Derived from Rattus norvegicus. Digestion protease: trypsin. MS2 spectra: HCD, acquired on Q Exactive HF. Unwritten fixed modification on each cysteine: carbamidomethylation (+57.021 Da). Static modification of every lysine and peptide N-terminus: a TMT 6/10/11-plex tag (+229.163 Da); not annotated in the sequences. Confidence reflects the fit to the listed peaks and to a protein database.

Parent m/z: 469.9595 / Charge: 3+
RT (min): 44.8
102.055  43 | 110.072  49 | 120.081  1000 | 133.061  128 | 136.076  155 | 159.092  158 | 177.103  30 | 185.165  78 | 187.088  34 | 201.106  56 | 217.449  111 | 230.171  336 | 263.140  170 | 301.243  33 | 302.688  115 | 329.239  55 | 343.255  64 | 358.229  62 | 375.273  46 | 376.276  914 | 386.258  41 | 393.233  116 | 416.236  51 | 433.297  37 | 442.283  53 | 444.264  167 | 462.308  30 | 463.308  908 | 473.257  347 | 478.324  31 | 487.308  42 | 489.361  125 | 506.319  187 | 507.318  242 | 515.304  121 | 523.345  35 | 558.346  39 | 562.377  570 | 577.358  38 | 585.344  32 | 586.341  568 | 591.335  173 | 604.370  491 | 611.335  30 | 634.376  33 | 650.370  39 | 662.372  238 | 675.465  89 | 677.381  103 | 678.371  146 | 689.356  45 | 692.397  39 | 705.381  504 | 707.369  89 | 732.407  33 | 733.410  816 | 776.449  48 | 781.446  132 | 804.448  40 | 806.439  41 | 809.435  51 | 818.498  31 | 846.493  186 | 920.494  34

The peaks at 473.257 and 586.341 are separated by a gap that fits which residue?
Observed difference: 113.084. Matching residue: leucine or isoleucine (L/I). Residue mass: 113.084.

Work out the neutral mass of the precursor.
A neutral mass of 1406.857 Da follows from (m/z − 1.00728) × 3.

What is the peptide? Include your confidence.
QDLFIVSK, 99%

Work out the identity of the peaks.
immonium F = 120.081 | y(1) = 376.276 | y(2) = 463.308 | b(4) = 733.410 | y(3) = 562.377 | b(3) = 586.341 | b(2) = 473.257 | intact tag = 230.171 | b(5) = 846.493 | y(4) = 675.465 | b(1) = 358.229 | a(3) = 558.346 | a(5) = 818.498

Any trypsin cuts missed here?
The peptide contains none.

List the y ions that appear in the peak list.
y1, y2, y3 and y4.

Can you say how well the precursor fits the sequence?
m/z calculated: 469.9586. Resulting error: +2.0 ppm.